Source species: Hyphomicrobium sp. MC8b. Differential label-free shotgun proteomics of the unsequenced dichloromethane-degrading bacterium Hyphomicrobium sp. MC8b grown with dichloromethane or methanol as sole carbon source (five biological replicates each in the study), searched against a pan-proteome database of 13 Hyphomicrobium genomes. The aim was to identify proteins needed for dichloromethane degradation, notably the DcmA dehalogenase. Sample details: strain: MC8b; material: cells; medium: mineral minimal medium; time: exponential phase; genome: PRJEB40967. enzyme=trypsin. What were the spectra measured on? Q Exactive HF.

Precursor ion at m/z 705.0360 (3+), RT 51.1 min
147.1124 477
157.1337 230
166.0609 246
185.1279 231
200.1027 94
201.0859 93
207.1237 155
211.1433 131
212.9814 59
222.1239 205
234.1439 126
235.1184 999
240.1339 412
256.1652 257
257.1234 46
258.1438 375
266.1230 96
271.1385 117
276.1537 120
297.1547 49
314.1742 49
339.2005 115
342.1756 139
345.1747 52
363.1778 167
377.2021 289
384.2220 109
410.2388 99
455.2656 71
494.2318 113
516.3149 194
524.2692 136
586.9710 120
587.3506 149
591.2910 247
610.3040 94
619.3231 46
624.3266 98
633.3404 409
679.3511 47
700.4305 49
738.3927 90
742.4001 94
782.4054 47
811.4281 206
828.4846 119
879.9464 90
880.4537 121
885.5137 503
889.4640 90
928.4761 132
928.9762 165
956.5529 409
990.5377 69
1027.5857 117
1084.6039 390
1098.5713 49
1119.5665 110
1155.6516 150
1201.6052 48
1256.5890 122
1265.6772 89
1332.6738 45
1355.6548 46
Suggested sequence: EKPHQLDEKIET[Formyl]LFTEK
Est. probability: 65%
Runners-up: EKPHQLDEK[Formyl]IETLFTEK (15%)
These differ only in where the modification sits.
Peak assignments, assuming the first:
147.1124 477 y1
157.1337 230 ?
166.0609 246 ?
185.1279 231 ?
200.1027 94 ?
201.0859 93 ?
207.1237 155 ?
211.1433 131 ?
212.9814 59 ?
222.1239 205 ?
234.1439 126 ?
235.1184 999 ?
240.1339 412 b2-H2O
256.1652 257 ?
257.1234 46 ?
258.1438 375 b2
266.1230 96 ?
271.1385 117 ?
276.1537 120 y2
297.1547 49 ?
314.1742 49 ?
339.2005 115 ?
342.1756 139 ?
345.1747 52 ?
363.1778 167 int(PHQ)
377.2021 289 y3
384.2220 109 ?
410.2388 99 ?
455.2656 71 ?
494.2318 113 int(HQLD)
516.3149 194 ?
524.2692 136 y4
586.9710 120 y14+++
587.3506 149 ?
591.2910 247 int(PHQLD)
610.3040 94 ?
619.3231 46 ?
624.3266 98 y10-H2O++
633.3404 409 y10++
679.3511 47 ?
700.4305 49 ?
738.3927 90 y12-H2O++
742.4001 94 ?
782.4054 47 ?
811.4281 206 y13++
828.4846 119 ?
879.9464 90 y14++
880.4537 121 y14++ isotope
885.5137 503 ?
889.4640 90 ?
928.4761 132 y15++
928.9762 165 y15++ isotope
956.5529 409 ?
990.5377 69 ?
1027.5857 117 ?
1084.6039 390 ?
1098.5713 49 ?
1119.5665 110 ?
1155.6516 150 ?
1201.6052 48 b10-NH3
1256.5890 122 ?
1265.6772 89 y10
1332.6738 45 ?
1355.6548 46 ?